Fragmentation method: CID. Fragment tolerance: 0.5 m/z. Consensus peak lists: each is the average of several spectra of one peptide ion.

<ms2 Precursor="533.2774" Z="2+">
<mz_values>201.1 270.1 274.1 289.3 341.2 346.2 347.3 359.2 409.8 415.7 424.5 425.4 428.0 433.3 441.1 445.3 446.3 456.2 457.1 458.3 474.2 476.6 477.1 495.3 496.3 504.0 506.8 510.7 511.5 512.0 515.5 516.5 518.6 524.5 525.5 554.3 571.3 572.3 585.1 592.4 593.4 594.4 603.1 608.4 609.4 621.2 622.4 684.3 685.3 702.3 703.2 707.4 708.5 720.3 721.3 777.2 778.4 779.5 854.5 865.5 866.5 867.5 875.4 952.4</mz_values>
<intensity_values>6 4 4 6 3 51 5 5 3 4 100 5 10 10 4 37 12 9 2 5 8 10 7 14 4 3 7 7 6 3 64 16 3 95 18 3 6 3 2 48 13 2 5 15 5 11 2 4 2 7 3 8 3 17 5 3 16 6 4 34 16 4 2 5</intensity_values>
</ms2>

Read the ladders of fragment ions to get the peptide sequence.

The precursor ion at m/z 533.2774 carries charge 2+, so its neutral mass is 1064.540 Da.

The y series is read from the C-terminus and starts from water plus a proton (19.018):
y2 289.3: +270.3 = a gap that could be N + R
y3 346.2: +56.9 = G
y4 445.3: +99.1 = V
y5 592.4: +147.1 = F
y6 778.4: +186.0 = W
y7 865.5: +87.1 = S
y8 952.4: +86.9 = S
Delta mass, final y ion to intact peptide (MH+): 113.1 = L/I

Reading the b ions from the N-terminus, with a proton (1.007) as the start:
b2 201.1: +200.1 = a gap that could be A + E, or C + P, or L/I + S, or T + V
b4 474.2: +273.1 = a gap that could be S + W
b5 621.2: +147.0 = F
b6 720.3: +99.1 = V
Whole peptide (MH+, less water) minus the last b ion: 327.2 = a gap, left open

What the steps support is LSSWFVG(270.3 Da); they leave the rest open. L = Leu or Ile.

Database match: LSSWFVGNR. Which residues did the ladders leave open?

Gap 270.3 -> NR (270.144)
The whole peptide comes to 1064.540 Da, against 1064.540 measured.

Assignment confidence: confident
Labelled peaks: 289.3 y2 +NR; 346.2 y3 +G; 445.3 y4 +V; 592.4 y5 +F; 778.4 y6 +W; 865.5 y7 +S; 433.3 y7++; 952.4 y8 +S; 476.6 y8++; 201.1 b2 +LS; 474.2 b4 +SW; 621.2 b5 +F; 720.3 b6 +V; 270.1 b3-H2O; 456.2 b4-H2O; 702.3 b6-H2O; 524.5 prec-H2O++; 446.3 y4 isotope; 457.1 b4-H2O isotope; 593.4 y5 isotope; 703.2 b6-H2O isotope; 721.3 b6 isotope; 779.5 y6 isotope; 866.5 y7 isotope